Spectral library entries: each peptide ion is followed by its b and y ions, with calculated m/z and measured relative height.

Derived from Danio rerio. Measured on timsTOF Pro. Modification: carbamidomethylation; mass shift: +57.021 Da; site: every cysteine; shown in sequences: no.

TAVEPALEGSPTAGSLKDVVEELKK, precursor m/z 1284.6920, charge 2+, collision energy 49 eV
mz:272.160 int:28 (b3)
mz:275.208 int:61 (y2)
mz:388.292 int:80 (y3)
mz:401.203 int:100 (b4)
mz:517.334 int:36 (y4)
mz:569.293 int:48 (b6)
mz:646.377 int:63 (y5)
mz:682.377 int:25 (b7)
mz:745.445 int:39 (y6)
mz:811.420 int:27 (b8)
mz:844.514 int:40 (y7)
mz:868.441 int:28 (b9)
mz:955.473 int:12 (b10)
mz:959.541 int:12 (y8)
mz:1087.636 int:12 (y9)
mz:1153.573 int:43 (b12)
mz:1224.611 int:12 (b13)
mz:1287.752 int:32 (y11)
mz:1516.858 int:28 (y14)

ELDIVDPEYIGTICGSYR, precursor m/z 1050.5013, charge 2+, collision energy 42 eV
mz:358.161 int:73 (b3)
mz:425.214 int:17 (y3)
mz:471.245 int:94 (b4)
mz:482.236 int:42 (y4)
mz:570.313 int:12 (b5)
mz:642.266 int:56 (y5)
mz:685.340 int:29 (b6)
mz:755.350 int:57 (y6)
mz:856.398 int:11 (y7)
mz:911.436 int:13 (b8)
mz:913.420 int:100 (y8)
mz:1026.504 int:15 (y9)
mz:1074.499 int:11 (b9)
mz:1187.583 int:25 (b10)
mz:1189.567 int:12 (y10)
mz:1318.610 int:21 (y11)
mz:1415.662 int:24 (y12)
mz:1530.689 int:11 (y13)

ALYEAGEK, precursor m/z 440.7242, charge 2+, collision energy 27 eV
mz:333.177 int:24 (y3)
mz:348.192 int:42 (b3)
mz:404.214 int:61 (y4)
mz:477.234 int:19 (b4)
mz:533.257 int:73 (y5)
mz:696.320 int:100 (y6)
mz:809.404 int:38 (y7)

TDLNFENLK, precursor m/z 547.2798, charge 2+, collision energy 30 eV
mz:217.082 int:15 (b2)
mz:260.197 int:44 (y2)
mz:330.166 int:23 (b3)
mz:374.240 int:30 (y3)
mz:444.209 int:14 (b4)
mz:503.282 int:48 (y4)
mz:591.277 int:18 (b5)
mz:650.351 int:34 (y5)
mz:720.320 int:5 (b6)
mz:764.394 int:100 (y6)
mz:877.478 int:51 (y7)
mz:992.505 int:8 (y8)

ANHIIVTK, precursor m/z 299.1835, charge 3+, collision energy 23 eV
mz:248.160 int:69 (y2)
mz:323.146 int:79 (b3)
mz:347.229 int:50 (y3)
mz:412.753 int:100 (y7++)
mz:436.230 int:60 (b4)
mz:460.313 int:73 (y4)
mz:549.314 int:19 (b5)
mz:573.397 int:42 (y5)

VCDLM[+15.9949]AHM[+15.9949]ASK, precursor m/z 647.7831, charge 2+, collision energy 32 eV
mz:260.106 int:64 (b2)
mz:305.182 int:81 (y3)
mz:375.133 int:100 (b3)
mz:452.217 int:15 (y4)
mz:488.217 int:16 (b4)
mz:589.276 int:69 (y5)
mz:660.313 int:16 (y6)
mz:807.349 int:88 (y7)
mz:920.433 int:15 (y8)
mz:1035.460 int:34 (y9)

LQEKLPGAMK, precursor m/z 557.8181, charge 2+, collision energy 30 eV
mz:242.150 int:9 (b2)
mz:278.153 int:27 (y2)
mz:349.190 int:29 (y3)
mz:371.193 int:15 (b3)
mz:406.212 int:49 (y4)
mz:499.287 int:14 (b4)
mz:503.265 int:100 (y5)
mz:612.372 int:30 (b5)
mz:616.349 int:28 (y6)
mz:709.424 int:16 (b6)
mz:744.444 int:21 (y7)
mz:766.446 int:9 (b7)
mz:837.483 int:15 (b8)
mz:873.486 int:14 (y8)
mz:968.523 int:13 (b9)
mz:1001.545 int:7 (y9)

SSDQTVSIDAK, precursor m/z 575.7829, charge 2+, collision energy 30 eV
mz:218.150 int:15 (y2)
mz:290.098 int:9 (b3)
mz:333.177 int:39 (y3)
mz:418.157 int:37 (b4)
mz:446.261 int:21 (y4)
mz:519.205 int:25 (b5)
mz:533.293 int:100 (y5)
mz:618.273 int:20 (b6)
mz:632.361 int:85 (y6)
mz:733.409 int:24 (y7)
mz:861.468 int:26 (y8)
mz:976.495 int:4 (y9)
mz:1063.527 int:9 (y10)

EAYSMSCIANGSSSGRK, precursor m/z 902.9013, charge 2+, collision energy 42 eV
mz:303.214 int:40 (y2)
mz:364.150 int:23 (b3)
mz:447.267 int:11 (y4)
mz:451.182 int:100 (b4)
mz:534.299 int:46 (y5)
mz:582.223 int:23 (b5)
mz:621.331 int:48 (y6)
mz:669.255 int:29 (b6)
mz:678.353 int:61 (y7)
mz:792.396 int:77 (y8)
mz:829.286 int:11 (b7)
mz:863.433 int:76 (y9)
mz:942.370 int:11 (b8)
mz:976.517 int:39 (y10)
mz:1013.407 int:11 (b9)
mz:1136.548 int:11 (y11)
mz:1223.580 int:31 (y12)

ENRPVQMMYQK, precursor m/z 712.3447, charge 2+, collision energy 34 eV
mz:275.171 int:100 (y2)
mz:400.194 int:82 (b3)
mz:438.235 int:14 (y3)
mz:497.247 int:15 (b4)
mz:569.275 int:35 (y4)
mz:596.315 int:40 (b5)
mz:700.316 int:18 (y5)
mz:724.374 int:35 (b6)
mz:828.374 int:17 (y6)
mz:855.414 int:14 (b7)
mz:986.455 int:58 (b8)
mz:1149.518 int:28 (b9)

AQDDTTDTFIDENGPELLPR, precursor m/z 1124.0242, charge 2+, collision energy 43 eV
mz:272.172 int:100 (y2)
mz:315.130 int:48 (b3)
mz:385.256 int:72 (y3)
mz:430.157 int:63 (b4)
mz:498.340 int:40 (y4)
mz:531.205 int:46 (b5)
mz:627.382 int:25 (y5)
mz:632.252 int:57 (b6)
mz:724.435 int:10 (y6)
mz:747.279 int:20 (b7)
mz:781.457 int:37 (y7)
mz:848.327 int:20 (b8)
mz:895.500 int:37 (y8)
mz:995.395 int:13 (b9)
mz:1024.542 int:10 (y9)
mz:1108.479 int:30 (b10)
mz:1139.569 int:18 (y10)
mz:1223.506 int:33 (b11)
mz:1252.653 int:27 (y11)
mz:1399.722 int:9 (y12)

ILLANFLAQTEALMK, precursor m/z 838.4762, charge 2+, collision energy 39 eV
mz:227.175 int:54 (b2)
mz:340.259 int:37 (b3)
mz:391.237 int:47 (y3)
mz:411.297 int:100 (b4)
mz:462.274 int:63 (y4)
mz:591.317 int:32 (y5)
mz:672.408 int:26 (b6)
mz:692.365 int:34 (y6)
mz:785.492 int:69 (b7)
mz:820.423 int:13 (y7)
mz:891.460 int:54 (y8)
mz:1004.544 int:32 (y9)
mz:1265.656 int:16 (y11)
mz:1562.861 int:68 (y14)